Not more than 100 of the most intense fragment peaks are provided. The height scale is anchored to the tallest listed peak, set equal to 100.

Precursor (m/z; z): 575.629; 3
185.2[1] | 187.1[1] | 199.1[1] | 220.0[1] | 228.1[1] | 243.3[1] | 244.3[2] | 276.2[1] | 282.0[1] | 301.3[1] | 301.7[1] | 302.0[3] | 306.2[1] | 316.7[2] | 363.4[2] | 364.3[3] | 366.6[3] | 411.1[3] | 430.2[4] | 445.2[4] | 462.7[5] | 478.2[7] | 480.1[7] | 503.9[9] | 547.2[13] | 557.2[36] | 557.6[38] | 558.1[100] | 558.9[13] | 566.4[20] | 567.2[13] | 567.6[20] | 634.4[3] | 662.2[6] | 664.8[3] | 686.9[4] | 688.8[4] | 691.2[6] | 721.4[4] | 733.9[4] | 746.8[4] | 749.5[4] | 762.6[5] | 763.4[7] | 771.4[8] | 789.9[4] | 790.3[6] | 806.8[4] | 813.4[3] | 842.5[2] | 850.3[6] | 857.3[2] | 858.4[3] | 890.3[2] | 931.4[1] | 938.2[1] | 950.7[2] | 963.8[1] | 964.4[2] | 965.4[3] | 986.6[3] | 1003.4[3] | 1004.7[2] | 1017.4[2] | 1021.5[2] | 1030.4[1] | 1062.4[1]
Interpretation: LEEDFSEIQNFIIK [fairly confident]
Modified residues: none
Chemical formula: C79H121N17O26
Calculated monoisotopic mass: 1723.8669 Da
Explained intensity: 4%
Bonds covered: 4 of 13
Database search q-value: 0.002
From protein: Vacuolar transporter chaperone complex subunit 2 (VTC2, P43585)
Species: Saccharomyces cerevisiae
Observed mass: 1723.865 Da
Interpreted peaks: 721.4 (b6), 762.6 (y6), 789.9 (b13 2+), 850.3 (b7)

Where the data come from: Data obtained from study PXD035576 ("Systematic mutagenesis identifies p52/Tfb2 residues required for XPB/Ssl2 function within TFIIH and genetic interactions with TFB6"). The sample was taken from Saccharomyces cerevisiae. Sample details: material: Rad3-protein A immunoprecipitate (TFIIH) from whole-cell extract; medium: CSM minus leucine; extract: IgG pull-down, TEV elution, trypsin digest. The enzyme used for digestion was trypsin. Run on Orbitrap Eclipse. The fragment scans are low resolution (about ±0.5 m/z).